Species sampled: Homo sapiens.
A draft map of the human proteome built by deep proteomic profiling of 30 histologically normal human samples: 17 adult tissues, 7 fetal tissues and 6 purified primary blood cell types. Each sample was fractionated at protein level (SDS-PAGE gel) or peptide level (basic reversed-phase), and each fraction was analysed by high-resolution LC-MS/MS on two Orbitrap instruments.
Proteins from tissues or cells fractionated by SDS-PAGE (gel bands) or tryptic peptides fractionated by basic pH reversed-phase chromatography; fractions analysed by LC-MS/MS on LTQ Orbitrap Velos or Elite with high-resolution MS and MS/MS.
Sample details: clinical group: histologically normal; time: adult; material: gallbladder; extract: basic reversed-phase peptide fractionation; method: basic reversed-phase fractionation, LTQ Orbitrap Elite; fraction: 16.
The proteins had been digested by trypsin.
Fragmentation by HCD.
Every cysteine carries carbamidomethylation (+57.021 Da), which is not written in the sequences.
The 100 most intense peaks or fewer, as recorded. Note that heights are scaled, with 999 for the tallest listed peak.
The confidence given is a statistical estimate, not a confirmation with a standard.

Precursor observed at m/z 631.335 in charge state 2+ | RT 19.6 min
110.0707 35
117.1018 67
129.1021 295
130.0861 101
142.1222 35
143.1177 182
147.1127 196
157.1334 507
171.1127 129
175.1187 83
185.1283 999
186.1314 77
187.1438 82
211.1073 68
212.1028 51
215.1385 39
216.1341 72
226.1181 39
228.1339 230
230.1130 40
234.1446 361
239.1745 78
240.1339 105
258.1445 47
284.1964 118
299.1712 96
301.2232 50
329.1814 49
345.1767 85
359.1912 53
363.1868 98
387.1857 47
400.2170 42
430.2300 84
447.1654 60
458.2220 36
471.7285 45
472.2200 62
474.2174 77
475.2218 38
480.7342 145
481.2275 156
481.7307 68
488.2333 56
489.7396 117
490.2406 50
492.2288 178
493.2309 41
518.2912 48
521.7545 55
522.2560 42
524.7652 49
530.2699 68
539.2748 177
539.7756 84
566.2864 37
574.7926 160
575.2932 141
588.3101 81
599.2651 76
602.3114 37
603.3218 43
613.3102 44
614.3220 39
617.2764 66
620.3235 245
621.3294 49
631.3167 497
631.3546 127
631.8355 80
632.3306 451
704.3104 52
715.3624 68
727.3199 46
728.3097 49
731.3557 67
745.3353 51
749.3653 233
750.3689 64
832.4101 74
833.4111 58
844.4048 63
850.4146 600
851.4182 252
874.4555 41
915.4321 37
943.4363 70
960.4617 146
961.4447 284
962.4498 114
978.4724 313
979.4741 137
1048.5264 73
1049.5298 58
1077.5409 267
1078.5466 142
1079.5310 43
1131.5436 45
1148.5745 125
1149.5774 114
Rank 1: IAVQTEKEESK - 0.99
Mods: none; Elemental formula: C53H92N14O21; Explained intensity: 74%; Cleavages seen: 10 of 10; Protein's organism: Homo sapiens; Order taken from the database: none
Ion assignments: 147.11 y1+, 234.14 y2+, 363.19 y3+, 492.23 y4+, 620.32 y5+, 749.37 y6+, 850.41 y7+, 978.47 y8+, 489.74 y8++, 1077.54 y9+, 539.27 y9++, 1148.57 y10+, 574.79 y10++, 185.13 b2+, 284.20 b3+, 129.10 y1-H2O+, 130.09 y1-NH3+, 216.13 y2-H2O+, 345.18 y3-H2O+, 474.22 y4-H2O+, 602.31 y5-H2O+, 731.36 y6-H2O+, 832.41 y7-H2O+, 960.46 y8-H2O+, 961.44 y8-NH3+, 480.73 y8-H2O++, 481.23 y8-NH3++, 530.27 y9-H2O++, 1131.54 y10-NH3+, 157.13 a2+, 143.12 internal-AV-CO, 171.11 internal-AV, 212.10 internal-QT-H2O, 228.13 internal-VQ, 230.11 internal-QT, 240.13 internal-EK-H2O, 258.14 internal-EK, 299.17 internal-AVQ, 329.18 internal-VQT, 359.19 internal-TEK, 387.19 internal-EKE, 400.22 internal-AVQT, 458.22 internal-VQTE, 488.23 internal-TEKE, 186.13 b2+ 13C, 475.22 y4-H2O+ 13C, 481.73 y8-NH3++ 13C, 490.24 y8++ 13C, 493.23 y4+ 13C, 539.78 y9++ 13C, 575.29 y10++ 13C, 621.33 y5+ 13C, 750.37 y6+ 13C, 833.41 y7-H2O+ 13C, 851.42 y7+ 13C, 962.45 y8-NH3+ 13C, 979.47 y8+ 13C, 1078.55 y9+ 13C, 1149.58 y10+ 13C